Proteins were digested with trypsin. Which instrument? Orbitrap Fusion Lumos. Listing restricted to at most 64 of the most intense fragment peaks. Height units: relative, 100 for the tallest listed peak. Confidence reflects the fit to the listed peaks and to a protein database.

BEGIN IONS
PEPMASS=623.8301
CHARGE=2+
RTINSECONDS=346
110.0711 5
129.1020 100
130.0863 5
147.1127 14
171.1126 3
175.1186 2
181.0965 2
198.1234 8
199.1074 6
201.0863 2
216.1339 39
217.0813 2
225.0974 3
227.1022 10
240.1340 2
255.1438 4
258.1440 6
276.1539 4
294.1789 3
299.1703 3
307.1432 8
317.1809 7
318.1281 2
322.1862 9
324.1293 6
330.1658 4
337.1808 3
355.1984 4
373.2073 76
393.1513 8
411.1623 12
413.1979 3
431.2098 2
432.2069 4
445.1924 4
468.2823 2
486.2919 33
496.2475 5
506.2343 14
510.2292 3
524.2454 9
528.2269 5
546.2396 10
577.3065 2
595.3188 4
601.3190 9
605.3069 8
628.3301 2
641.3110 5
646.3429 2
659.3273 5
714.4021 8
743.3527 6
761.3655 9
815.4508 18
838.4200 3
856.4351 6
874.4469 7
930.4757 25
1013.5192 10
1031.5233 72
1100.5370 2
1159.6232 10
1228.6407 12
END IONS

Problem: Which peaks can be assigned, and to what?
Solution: 147.11: y(1)+, 276.15: y(2)+, 373.21: y(3)+, 486.29: y(4)+, 601.32: y(5)+, 714.40: y(6)+, 815.45: y(7)+, 930.48: y(8)+, 1031.52: y(9)+, 1159.62: y(10)+, 216.13: b(2)+, 317.18: b(3)+, 432.21: b(4)+, 646.34: b(6)+, 761.37: b(7)+, 874.45: b(8)+, 1100.54: b(10)+, 129.10: y(1)-H2O+, 130.09: y(1)-NH3+, 258.14: y(2)-H2O+, 355.20: y(3)-H2O+, 468.28: y(4)-H2O+, 1013.52: y(9)-H2O+, 198.12: b(2)-H2O+, 199.11: b(2)-NH3+, 299.17: b(3)-H2O+, 628.33: b(6)-H2O+, 743.35: b(7)-H2O+, 856.44: b(8)-H2O+, 217.08: int(TD), 227.10: int(PE), 318.13: int(TDT), 330.17: int(DTL), 431.21: int(TDTL), 445.19: int(DTLD)

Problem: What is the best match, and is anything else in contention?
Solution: SKTDTLDLPEK - 0.99